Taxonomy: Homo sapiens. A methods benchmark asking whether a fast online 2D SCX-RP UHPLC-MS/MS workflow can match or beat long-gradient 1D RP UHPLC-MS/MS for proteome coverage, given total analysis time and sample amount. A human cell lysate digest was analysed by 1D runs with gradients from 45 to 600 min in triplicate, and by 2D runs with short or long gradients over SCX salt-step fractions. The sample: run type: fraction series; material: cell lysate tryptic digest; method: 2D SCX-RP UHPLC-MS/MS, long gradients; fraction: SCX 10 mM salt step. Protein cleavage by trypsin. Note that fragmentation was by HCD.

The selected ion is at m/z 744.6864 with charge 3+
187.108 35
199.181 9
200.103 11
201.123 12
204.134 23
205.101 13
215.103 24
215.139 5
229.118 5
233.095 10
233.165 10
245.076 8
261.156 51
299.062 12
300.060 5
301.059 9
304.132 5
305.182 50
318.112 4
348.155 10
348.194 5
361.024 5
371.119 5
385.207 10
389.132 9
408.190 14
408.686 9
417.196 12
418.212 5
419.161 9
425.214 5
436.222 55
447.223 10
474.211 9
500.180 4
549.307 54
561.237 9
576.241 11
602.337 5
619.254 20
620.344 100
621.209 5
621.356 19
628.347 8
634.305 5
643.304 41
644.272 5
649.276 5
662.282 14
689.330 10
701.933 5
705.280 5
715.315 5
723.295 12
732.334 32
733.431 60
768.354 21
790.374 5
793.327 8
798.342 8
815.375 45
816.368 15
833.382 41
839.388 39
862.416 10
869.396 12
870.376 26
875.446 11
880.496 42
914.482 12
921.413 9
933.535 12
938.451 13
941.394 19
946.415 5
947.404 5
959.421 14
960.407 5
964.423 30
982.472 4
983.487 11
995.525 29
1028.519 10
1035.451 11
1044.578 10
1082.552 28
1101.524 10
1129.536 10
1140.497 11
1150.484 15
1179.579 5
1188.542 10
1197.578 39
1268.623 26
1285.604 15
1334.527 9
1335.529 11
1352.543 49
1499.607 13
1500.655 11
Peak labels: 204.134: y2 +GK, 305.182: y3 +T, 436.222: y4 +M, 549.307: y5 +L, 620.344: y6 +A, 733.431: y7 +L, 880.496: y8 +F, 995.525: y9 +D, 1082.552: y10 +S, 1197.578: y11 +D, 1268.623: y12 +A, 619.254: b5, 732.334: b6 +I, 833.382: b7 +T, 417.196: b7 2+, 964.423: b8 +M, 1035.451: b9 +A, 1150.484: b10 +D, 1352.543: b12 +SD, 1499.607: b13 +F, 187.108: y2-NH3, 418.212: y4-H2O, 602.337: y6-H2O, 1179.579: y11-H2O, 715.315: b6-NH3, 815.375: b7-H2O, 408.190: b7-H2O 2+, 408.686: b7-NH3 2+, 946.415: b8-H2O, 947.404: b8-NH3, 1334.527: b12-H2O, 1335.529: b12-NH3, 798.342: b14-NH3 2+, 205.101: internal TM-CO, 215.139: internal TI, 233.095: internal TM, 304.132: internal TMA, 318.112: internal MAD, 389.132: internal ADSD, 419.161: internal TMAD, 447.223: internal DFLA
Plausible peptides:
1) (+43.01)-KADC(+57.02)TITMADSDFLALMTGK (confidence 99%)
Modified residues: carbamylation on the N-terminus and carbamidomethylation on C4 | Monoisotopic mass: 2231.0272 Da | Precursor mass error: +4.5 ppm | Explained intensity: 58% | Bonds covered: 14 of 19 | Protein match: Sterol carrier protein 2 (SCP2, P22307) | Position in protein: 492-511 | Taxon: Homo sapiens | Order taken from the database: K1-T5, G19-K20